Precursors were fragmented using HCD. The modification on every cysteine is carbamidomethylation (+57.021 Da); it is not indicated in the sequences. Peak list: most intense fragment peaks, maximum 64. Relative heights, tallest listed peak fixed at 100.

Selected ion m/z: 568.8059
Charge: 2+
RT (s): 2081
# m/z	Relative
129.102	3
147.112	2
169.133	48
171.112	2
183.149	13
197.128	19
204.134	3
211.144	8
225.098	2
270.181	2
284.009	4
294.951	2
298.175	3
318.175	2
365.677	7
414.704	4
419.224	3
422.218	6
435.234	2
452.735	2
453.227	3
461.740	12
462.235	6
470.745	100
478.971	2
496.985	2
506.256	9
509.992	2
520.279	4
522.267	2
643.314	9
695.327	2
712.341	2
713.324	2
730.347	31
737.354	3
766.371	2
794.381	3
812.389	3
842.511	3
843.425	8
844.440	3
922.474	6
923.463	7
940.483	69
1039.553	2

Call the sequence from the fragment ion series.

The precursor, m/z 568.8059 with charge state 2+, has neutral mass 1135.597 Da.

y series, C-terminal residue first, counted from water plus a proton (19.018):
y1 147.112: +128.094 = K
y2 204.134: +57.022 = G
y3 318.175: +114.041 = N
y4 419.224: +101.049 = T
y5 506.256: +87.032 = S
y6 643.314: +137.058 = H
y7 730.347: +87.033 = S
y8 843.425: +113.078 = L/I
y9 940.483: +97.058 = P
y10 1039.553: +99.070 = V
Between the last y ion and the whole peptide (MH+): 97.05 = P

Spectrum assigned to PVPLSHSTNGK (calc. 1135.599 Da). The mass differences alone cannot distinguish L from I.

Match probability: 99%
Peak identities:
y1-18	129.102
y1	147.112
a2	169.133
internal-PL-28	183.149
b2	197.128
y2	204.134
internal-PL	211.144
internal-SH	225.098
internal-PLS	298.175
y3	318.175
y7^2	365.677
y4	419.224
y8^2	422.218
internal-PLSH	435.234
y9-18^2	461.740
y9-17^2	462.235
y9^2	470.745
y5	506.256
y10^2	520.279
internal-PLSHS	522.267
y6	643.314
y7-18	712.341
y7-17	713.324
y7	730.347
y8	843.425
y9-18	922.474
y9-17	923.463
y9	940.483
y10	1039.553